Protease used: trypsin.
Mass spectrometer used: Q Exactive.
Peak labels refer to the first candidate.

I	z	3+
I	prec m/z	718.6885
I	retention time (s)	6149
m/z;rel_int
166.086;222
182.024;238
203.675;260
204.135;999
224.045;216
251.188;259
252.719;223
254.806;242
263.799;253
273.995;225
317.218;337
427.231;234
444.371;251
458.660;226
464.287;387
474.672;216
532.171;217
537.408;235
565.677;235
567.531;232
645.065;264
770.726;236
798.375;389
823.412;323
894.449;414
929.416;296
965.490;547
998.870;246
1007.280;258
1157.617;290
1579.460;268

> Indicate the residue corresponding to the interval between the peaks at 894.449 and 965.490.
Difference 71.041, in line with alanine (A) (residue mass 71.037).

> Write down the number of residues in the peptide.
It contains 19 residues.

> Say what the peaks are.
* 204.135 = y2
* 317.218 = y3
* 427.231 = b4
* 464.287 = y4
* 798.375 = b7
* 823.412 = y7
* 894.449 = y8
* 929.416 = b8
* 965.490 = y9

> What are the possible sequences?
IQGQNQEMLFAACQQFLGK (0.99)

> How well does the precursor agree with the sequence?
Computed m/z 718.6872, giving +1.8 ppm error.

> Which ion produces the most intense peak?
m/z 204.135, ion y2, the last 2 residues (GK), charge 1+.